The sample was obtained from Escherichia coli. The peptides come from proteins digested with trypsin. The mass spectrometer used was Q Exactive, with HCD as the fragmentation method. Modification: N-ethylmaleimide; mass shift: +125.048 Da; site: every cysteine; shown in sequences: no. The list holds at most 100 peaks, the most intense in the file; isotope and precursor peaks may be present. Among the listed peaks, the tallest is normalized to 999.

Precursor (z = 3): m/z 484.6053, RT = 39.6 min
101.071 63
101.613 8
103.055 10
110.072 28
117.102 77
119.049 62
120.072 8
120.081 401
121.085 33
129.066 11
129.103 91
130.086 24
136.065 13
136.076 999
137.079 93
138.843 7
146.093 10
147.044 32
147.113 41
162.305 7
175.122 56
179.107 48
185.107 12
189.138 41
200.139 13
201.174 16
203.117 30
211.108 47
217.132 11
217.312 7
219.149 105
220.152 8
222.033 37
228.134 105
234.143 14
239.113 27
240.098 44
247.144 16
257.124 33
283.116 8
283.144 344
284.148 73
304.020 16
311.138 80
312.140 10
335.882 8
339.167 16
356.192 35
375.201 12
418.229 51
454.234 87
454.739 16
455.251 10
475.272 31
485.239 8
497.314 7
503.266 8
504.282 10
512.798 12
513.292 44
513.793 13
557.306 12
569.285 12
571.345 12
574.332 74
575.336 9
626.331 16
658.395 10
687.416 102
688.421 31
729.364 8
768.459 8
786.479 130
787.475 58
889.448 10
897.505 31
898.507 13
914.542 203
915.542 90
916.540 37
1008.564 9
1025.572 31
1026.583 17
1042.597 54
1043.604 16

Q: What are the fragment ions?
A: 136.076 (Y immonium) | 120.081 (F immonium) | 283.144 (a2) | 914.542 (y8) | 786.479 (y7) | 219.149 (internal FV-CO) | 228.134 (internal VQ) | 687.416 (y6) | 137.079 (Y immonium isotope) | 129.103 (y1-H2O) | 915.542 (y8 isotope) | 311.138 (b2) | 574.332 (y5) | 284.148 (a2 isotope) | 101.071 (Q immonium) | 1042.597 (y9) | 418.229 (y4) | 513.292 (y9-NH3^2+) | 147.113 (y1) | 916.540 (y8 2nd isotope) | 356.192 (internal VQQ) | 121.085 (F immonium isotope) | 257.124 (internal QQ) | 1025.572 (y9-NH3) | 688.421 (y6 isotope) | 897.505 (y8-NH3) | 130.086 (y1-NH3) | 1026.583 (y9-NH3 isotope) | 1043.604 (y9 isotope) | 247.144 (internal FV) | 234.143 (y2) | 513.793 (y9-NH3^2+ isotope) | 898.507 (y8-NH3 isotope) | 200.139 (internal VQ-CO) | 557.306 (y5-NH3) | 375.201 (internal FVQ) | 512.798 (y9-H2O^2+) | 571.345 (y10^2+) | 312.140 (b2 isotope) | 575.336 (y5 isotope) | 220.152 (internal FV-CO isotope) | 768.459 (y7-H2O)

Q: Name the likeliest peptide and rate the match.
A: YFVQQVIRPSSK
Posterior probability: 99%
Alternative assignments: n/a